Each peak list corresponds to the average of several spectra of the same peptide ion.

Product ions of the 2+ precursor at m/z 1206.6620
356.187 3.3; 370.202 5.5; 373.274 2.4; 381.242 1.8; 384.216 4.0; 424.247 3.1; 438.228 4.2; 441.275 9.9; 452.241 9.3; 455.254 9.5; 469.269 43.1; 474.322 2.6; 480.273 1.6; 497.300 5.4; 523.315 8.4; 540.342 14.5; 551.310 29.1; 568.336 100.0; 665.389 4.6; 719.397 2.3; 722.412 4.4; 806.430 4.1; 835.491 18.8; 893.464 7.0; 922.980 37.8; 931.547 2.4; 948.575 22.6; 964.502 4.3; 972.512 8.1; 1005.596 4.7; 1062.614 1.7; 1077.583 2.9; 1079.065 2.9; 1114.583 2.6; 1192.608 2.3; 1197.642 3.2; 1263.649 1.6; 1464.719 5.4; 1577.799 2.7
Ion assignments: 370.202 is b4, 373.274 is y3, 381.242 is internal-PGLI, 384.216 is internal-ANVV, 441.275 is a5, 452.241 is b5-NH3, 469.269 is b5, 474.322 is y4, 540.342 is a6, 551.310 is b6-NH3, 568.336 is b6, 665.389 is b7, 719.397 is y6, 722.412 is b8, 806.430 is y7, 835.491 is b9, 893.464 is y8, 922.980 is y19++, 931.547 is b10-NH3, 948.575 is b10, 964.502 is y9, 972.512 is y20++, 1005.596 is b11, 1062.614 is b12, 1077.583 is y10, 1079.065 is y22++, 1114.583 is y23++, 1192.608 is y11, 1197.642 is precursor-H2O++, 1263.649 is y12, 1464.719 is y15, 1577.799 is y16
Candidate: ALANVVPGLIGGSADLASSNMTLLK
Confidence in the match: almost certain
Other contenders: none
Modified residues: none | Elemental formula: C105H182N28O34S | Theoretical neutral mass: 2411.3094 Da | Protein's organism: Zea mays | Order taken from the database: A1-L2, N20-M21, L23-K25

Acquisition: The analysed material came from Zea mays. Fragmentation mode: CID.